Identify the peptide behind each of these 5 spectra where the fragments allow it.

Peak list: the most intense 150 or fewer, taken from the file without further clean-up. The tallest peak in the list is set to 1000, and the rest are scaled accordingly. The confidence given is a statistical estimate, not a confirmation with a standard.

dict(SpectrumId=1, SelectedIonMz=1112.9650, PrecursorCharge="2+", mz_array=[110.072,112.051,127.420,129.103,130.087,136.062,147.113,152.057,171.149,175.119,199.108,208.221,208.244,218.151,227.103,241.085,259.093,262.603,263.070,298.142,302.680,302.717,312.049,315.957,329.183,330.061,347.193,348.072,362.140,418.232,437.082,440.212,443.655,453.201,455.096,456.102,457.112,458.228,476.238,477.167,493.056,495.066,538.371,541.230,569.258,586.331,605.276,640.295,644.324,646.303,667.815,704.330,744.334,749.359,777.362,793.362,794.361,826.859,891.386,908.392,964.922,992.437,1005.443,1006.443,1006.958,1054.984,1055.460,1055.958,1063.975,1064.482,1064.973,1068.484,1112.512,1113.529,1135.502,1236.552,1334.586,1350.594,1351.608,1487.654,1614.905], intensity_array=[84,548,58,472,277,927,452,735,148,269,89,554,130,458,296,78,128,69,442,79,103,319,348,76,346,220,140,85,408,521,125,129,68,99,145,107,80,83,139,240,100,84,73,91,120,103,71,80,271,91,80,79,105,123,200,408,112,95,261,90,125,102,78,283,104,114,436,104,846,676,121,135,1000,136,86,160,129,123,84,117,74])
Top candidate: VVS[+79.9663]GDEAHNTNLDSTEEEAK [very high, 99%]
PTMs: phosphorylation on S3
Molecular formula: C86H138N25O42P
Share of listed intensity explained: 38%
Bonds covered: 11 of 19
Protein: DDHD domain-containing protein (NCU12114, V5IL12)
Location: 159-178
Protein's organism: Neurospora crassa
Observed mass: 2223.915 Da
Ion assignments: 1063.975 is precursor-H3PO4++; 1064.482 is precursor-H3PO4++ M+1; 129.103 is y(1)-H2O; 218.151 is y(2); 147.113 is y(1); 793.362 is y(7); 329.183 is y(3)-H2O; 130.087 is y(1)-NH3; 891.386 is b(9)-H3PO4; 777.362 is b(8)-H3PO4; 1236.552 is y(11); 171.149 is a(2); 347.193 is y(3); 476.238 is y(4); 440.212 is b(5)-H3PO4; 1334.586 is b(13)-H3PO4; 964.922 is y(18)-H3PO4++; 1350.594 is y(12); 569.258 is b(6)-H3PO4; 1487.654 is y(13); 794.361 is y(7) M+1; 744.334 is y(13)++; 992.437 is b(10)-H3PO4; 908.392 is y(8); 1135.502 is y(10); 1351.608 is y(12) M+1; 110.072 is imm. H; 458.228 is y(4)-H2O; 640.295 is b(7)-H3PO4; 667.815 is b(13)-H3PO4++; 605.276 is y(5)

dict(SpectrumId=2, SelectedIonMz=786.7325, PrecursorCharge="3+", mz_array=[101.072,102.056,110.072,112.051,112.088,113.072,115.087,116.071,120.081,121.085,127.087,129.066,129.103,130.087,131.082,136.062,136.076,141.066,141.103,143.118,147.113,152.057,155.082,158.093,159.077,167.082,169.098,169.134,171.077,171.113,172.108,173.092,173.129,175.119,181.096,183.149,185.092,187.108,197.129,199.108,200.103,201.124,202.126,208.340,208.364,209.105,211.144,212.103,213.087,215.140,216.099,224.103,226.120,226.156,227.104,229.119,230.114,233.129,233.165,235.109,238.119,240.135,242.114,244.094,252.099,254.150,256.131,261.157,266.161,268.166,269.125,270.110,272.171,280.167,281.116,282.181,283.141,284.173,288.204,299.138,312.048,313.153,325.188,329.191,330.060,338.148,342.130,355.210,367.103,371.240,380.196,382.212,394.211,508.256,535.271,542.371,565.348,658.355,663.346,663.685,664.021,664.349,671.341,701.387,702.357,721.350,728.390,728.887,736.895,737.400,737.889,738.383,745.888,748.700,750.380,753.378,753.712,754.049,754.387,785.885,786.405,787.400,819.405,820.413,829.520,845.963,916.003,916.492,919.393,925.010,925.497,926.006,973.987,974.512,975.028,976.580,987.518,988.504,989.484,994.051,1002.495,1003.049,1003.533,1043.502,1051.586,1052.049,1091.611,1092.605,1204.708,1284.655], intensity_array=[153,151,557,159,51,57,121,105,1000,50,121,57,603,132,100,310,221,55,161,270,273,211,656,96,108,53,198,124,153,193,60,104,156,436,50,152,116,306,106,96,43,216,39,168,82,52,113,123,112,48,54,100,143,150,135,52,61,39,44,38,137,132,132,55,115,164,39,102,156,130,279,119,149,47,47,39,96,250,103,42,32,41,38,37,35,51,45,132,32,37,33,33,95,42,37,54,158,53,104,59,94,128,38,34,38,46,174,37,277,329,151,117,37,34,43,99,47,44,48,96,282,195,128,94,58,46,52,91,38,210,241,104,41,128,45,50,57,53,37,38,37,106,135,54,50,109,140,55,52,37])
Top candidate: GTPGVGTTIRPTSGSSLGS[+79.9663]PLAHK [low, 50%]; alternatively GTPGVGTTIRPTSGSS[+79.9663]LGSPLAHK [very low, 10%]; alternatively GTPGVGTTIRPTSGS[+79.9663]SLGSPLAHK [very low, 10%]; alternatively GTPGVGTTIRPTS[+79.9663]GSSLGSPLAHK [very low, 5%]; alternatively anything else [very low, 25%]
Observed mass: 2357.176 Da
Ion assignments (first sequence): 129.103 is y(1)-H2O; 110.072 is imm. H; 147.113 is y(1); 284.173 is y(2); 925.010 is y(19)-H3PO4++; 565.348 is y(5); 266.161 is y(2)-H2O; 238.119 is b(3)-H2O; 130.087 is y(1)-NH3; 355.210 is y(3); 159.077 is b(2); 1003.049 is y(21)-H3PO4++; 131.082 is a(2); 394.211 is b(5)-H2O; 141.066 is b(2)-H2O; 112.088 is imm. R-NH3; 845.963 is y(17)-H3PO4++; 313.153 is b(4); 973.987 is y(19)++; 256.131 is b(3); 671.341 is b(8); 1002.495 is b(21)++; 989.484 is y(9)

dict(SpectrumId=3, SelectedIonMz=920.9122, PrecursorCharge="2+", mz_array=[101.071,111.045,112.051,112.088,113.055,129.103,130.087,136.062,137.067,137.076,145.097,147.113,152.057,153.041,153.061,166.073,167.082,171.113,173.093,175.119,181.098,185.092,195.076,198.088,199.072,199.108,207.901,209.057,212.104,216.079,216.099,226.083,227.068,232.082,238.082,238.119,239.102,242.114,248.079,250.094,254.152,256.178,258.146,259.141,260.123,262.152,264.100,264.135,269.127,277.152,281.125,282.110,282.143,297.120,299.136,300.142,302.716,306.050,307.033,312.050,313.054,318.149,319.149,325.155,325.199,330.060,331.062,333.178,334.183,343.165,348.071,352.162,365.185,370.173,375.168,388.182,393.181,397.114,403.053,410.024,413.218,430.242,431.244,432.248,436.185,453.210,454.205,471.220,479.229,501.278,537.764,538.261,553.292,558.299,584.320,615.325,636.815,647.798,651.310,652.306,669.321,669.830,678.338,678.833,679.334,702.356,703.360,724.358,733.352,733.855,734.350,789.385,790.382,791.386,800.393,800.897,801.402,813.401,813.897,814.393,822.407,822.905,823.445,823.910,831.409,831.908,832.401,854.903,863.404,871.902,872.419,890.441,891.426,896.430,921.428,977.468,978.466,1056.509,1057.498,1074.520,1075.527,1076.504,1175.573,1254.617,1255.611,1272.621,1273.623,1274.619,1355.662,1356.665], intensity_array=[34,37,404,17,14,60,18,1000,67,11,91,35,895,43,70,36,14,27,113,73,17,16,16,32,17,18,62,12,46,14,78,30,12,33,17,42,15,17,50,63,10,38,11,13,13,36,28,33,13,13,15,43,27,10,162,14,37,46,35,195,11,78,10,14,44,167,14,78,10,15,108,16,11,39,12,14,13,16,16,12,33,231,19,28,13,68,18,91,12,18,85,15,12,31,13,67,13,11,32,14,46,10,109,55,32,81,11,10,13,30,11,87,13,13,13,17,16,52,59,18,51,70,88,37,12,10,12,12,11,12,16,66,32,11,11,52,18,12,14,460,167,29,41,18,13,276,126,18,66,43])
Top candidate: TASQT[+79.9663]PTPSTSSGGAPASR [high, 90%]
PTMs: phosphorylation on T5
Molecular formula: C70H118N23O33P
Share of listed intensity explained: 33%
Bonds covered: 16 of 18
Protein: non-specific serine/threonine protein kinase (stk-10, V5IQP2)
Location: 141-159
Protein's organism: Neurospora crassa
Observed mass: 1839.810 Da
Ion assignments: 1074.520 is y(12); 1272.621 is y(14); 430.242 is y(4); 1075.527 is y(12) M+1; 1273.623 is y(14) M+1; 173.093 is b(2); 678.338 is y(15)-H3PO4++; 145.097 is a(2); 471.220 is b(5)-H3PO4; 789.385 is y(9); 537.764 is y(12)++; 702.356 is y(8); 175.119 is y(1); 615.325 is y(7); 890.441 is y(10); 1355.662 is y(15)-H3PO4; 977.468 is y(11); 669.321 is b(7)-H3PO4; 1356.665 is y(15)-H3PO4 M+1; 1175.573 is y(13); 370.173 is b(4)-H2O; 262.152 is y(2); 101.071 is imm. Q; 413.218 is y(4)-NH3; 558.299 is y(6); 431.244 is y(4) M+1; 501.278 is y(5); 1254.617 is y(14)-H2O; 1274.619 is y(14) M+2; 978.466 is y(11) M+1; 242.114 is b(3)-H2O; 112.088 is imm. R-NH3; 397.114 is int SQT[+79.9663]; 872.419 is y(10)-H2O; 538.261 is y(12)++ M+1; 388.182 is b(4); 1057.498 is y(12)-NH3; 636.815 is y(14)++; 260.123 is b(3); 1255.611 is y(14)-H2O M+1; 790.382 is y(9) M+1; 1056.509 is y(12)-H2O; 703.360 is y(8) M+1

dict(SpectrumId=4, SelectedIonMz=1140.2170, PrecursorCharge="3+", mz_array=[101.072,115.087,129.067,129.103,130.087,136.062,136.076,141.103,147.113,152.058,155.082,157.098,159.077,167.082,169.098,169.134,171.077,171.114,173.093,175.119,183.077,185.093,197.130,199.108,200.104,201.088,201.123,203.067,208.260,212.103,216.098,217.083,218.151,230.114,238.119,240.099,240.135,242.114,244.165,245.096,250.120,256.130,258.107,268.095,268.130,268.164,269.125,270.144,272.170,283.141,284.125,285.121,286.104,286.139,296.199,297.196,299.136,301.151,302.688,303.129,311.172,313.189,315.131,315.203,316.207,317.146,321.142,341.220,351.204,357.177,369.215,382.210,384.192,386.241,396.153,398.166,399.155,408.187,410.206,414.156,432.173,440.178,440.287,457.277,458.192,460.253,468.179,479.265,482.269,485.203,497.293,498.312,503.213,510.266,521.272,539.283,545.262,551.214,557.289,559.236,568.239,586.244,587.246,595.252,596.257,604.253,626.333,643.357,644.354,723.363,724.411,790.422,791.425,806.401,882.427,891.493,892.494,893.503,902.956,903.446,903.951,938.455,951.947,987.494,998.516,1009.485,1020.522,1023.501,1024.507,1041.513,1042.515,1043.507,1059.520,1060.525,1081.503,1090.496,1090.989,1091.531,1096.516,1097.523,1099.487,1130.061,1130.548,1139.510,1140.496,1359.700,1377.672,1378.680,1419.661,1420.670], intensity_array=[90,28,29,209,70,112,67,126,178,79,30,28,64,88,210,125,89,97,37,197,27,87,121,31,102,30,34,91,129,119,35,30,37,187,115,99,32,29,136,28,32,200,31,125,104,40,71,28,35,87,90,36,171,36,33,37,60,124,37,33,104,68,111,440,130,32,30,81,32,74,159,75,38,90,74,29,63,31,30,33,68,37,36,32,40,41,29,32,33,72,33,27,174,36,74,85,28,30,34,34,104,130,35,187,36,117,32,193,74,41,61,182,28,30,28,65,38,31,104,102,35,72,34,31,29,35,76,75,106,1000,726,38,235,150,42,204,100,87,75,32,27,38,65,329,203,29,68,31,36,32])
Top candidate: DSTQATPSALSTPSTPVNAQSPALSASQKPSS[+79.9663]PK [high, 85%]; alternatively DSTQATPSALSTPSTPVNAQSPALSASQKPS[+79.9663]SPK [very low, 5%]
PTMs: phosphorylation on S32
Molecular formula: C140H233N40O57P
Share of listed intensity explained: 21%
Bonds covered: 15 of 33
Protein: RRM domain-containing protein (NCU03435, Q1K5B7)
Location: 485-518
Protein's organism: Neurospora crassa
Observed mass: 3417.629 Da
Ion assignments (first sequence): 1059.520 is b(11); 129.103 is y(1)-H2O; 595.252 is y(5); 147.113 is y(1); 503.213 is b(5); 286.104 is b(3)-H2O; 1060.525 is b(11) M+1; 244.165 is y(2); 586.244 is b(6)-H2O; 604.253 is b(6); 203.067 is b(2); 101.072 is imm. Q; 1096.516 is y(10); 938.455 is y(8); 485.203 is b(5)-H2O; 130.087 is y(1)-NH3; 432.173 is b(4); 1377.672 is y(13); 313.189 is y(3)-H3PO4; 1130.061 is y(22)++; 596.257 is y(5) M+1; 1009.485 is y(9); 587.246 is b(6)-H2O M+1; 414.156 is b(4)-H2O; 1097.523 is y(10) M+1; 1378.680 is y(13) M+1; 987.494 is y(19)++; 998.516 is y(10)-H3PO4; 1359.700 is y(27)++; 157.098 is y(3)-H3PO4++

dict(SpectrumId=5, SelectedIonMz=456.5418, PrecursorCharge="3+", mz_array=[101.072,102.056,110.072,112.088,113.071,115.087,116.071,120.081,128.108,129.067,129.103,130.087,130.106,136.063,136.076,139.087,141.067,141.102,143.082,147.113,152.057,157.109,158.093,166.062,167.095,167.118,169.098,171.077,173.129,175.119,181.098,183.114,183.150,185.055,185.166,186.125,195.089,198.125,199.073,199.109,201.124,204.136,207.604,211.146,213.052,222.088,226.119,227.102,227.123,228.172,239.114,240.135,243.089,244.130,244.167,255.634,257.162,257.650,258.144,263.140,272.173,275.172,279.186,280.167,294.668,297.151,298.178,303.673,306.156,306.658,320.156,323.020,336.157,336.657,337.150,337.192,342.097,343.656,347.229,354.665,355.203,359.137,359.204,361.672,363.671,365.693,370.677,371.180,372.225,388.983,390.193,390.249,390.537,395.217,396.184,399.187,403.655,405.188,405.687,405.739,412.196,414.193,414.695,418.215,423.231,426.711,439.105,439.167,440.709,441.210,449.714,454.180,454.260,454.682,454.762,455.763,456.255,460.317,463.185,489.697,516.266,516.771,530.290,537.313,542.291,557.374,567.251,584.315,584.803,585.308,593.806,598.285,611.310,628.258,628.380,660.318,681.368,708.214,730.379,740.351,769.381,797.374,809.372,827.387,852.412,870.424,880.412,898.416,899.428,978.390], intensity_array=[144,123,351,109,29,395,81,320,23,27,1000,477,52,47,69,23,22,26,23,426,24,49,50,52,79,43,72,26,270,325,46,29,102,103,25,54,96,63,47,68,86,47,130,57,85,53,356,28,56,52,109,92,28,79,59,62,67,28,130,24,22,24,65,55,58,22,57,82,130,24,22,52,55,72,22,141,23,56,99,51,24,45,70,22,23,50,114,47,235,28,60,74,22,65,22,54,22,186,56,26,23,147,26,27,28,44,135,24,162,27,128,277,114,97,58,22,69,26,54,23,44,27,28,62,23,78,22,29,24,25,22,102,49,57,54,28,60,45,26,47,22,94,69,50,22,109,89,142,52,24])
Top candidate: THRFS[+79.9663]ESAPQK [very high, 99%]
PTMs: phosphorylation on S5
Molecular formula: C55H87N18O21P
Share of listed intensity explained: 42%
Bonds covered: 8 of 10
Protein: Nitrogen catabolic enzyme regulatory protein (nit-2, P19212)
Location: 210-220
Protein's organism: Neurospora crassa
Observed mass: 1366.604 Da
Ion assignments: 129.103 is y(1)-H2O; 130.087 is y(1)-NH3; 147.113 is y(1); 110.072 is imm. H; 120.081 is imm. F; 454.180 is b(7)-H2O++; 372.225 is y(3); 414.193 is b(7)-H3PO4++; 101.072 is imm. Q; 898.416 is b(8)-H3PO4; 258.144 is y(2)-NH3; 306.156 is b(5)-H3PO4++; 449.714 is b(8)-H3PO4++; 102.056 is imm. E; 370.677 is b(6)-H3PO4++; 239.114 is b(2); 112.088 is imm. R-NH3; 454.682 is b(7)-H2O++ M+1; 257.162 is y(2)-H2O; 395.217 is b(3); 463.185 is b(7)++; 130.106 is y(1)-H2O M+1; 827.387 is b(7)-H3PO4; 611.310 is b(5)-H3PO4; 740.351 is b(6)-H3PO4; 371.180 is b(6)-H3PO4++ M+1; 516.266 is y(9)-H3PO4++; 530.290 is y(5); 516.771 is y(9)-H3PO4++ M+1; 414.695 is b(7)-H3PO4++ M+1; 585.308 is y(10)-H3PO4++ M+1; 584.803 is y(10)-H3PO4++; 306.658 is b(5)-H3PO4++ M+1; 978.390 is b(8)-H2O; 275.172 is y(2); 355.203 is y(3)-NH3; 542.291 is b(4); 489.697 is b(8)-H2O++

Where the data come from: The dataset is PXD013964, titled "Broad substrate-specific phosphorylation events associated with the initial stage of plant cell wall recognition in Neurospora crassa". Sample organism: Neurospora crassa. Protein cleavage by trypsin. Instrument for these spectra: Q Exactive.